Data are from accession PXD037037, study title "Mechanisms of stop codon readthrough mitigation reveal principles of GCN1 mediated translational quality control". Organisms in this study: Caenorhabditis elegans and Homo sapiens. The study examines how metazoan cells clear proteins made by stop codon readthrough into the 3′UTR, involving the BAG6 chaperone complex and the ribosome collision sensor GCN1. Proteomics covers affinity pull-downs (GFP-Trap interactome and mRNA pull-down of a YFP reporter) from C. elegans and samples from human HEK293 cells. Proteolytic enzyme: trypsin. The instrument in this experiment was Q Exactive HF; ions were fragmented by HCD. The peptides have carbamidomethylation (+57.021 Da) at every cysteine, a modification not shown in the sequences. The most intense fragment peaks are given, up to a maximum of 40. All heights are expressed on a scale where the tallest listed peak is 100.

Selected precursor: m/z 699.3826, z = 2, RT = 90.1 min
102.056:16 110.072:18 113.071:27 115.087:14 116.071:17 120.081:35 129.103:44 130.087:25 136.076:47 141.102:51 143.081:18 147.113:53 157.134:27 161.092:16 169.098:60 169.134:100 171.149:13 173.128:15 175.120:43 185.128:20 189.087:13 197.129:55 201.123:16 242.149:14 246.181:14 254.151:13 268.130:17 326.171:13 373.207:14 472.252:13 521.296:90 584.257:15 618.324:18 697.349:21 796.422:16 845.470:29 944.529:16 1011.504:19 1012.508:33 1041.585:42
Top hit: STPAPVEEEIVVK - 0.99
Mods: none; Chemical formula: C62H104N14O22; Calculated monoisotopic mass: 1396.7450 Da; Mass error: +4.1 ppm; Backbone bonds with an ion: 5 of 12; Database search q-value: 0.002; Protein: Nucleolar protein 16 (CELE_F49E2.5, A0A4V0IKJ7)
Interpreted peaks: 102.056 is E immonium, 129.103 is y1-H2O, 130.087 is y1-NH3, 147.113 is y1, 161.092 is a2, 189.087 is b2, 246.181 is y2, 268.130 is b3-H2O, 326.171 is PVE internal, 521.296 is y9²⁺, 584.257 is PVEEE internal, 944.529 is y8, 1041.585 is y9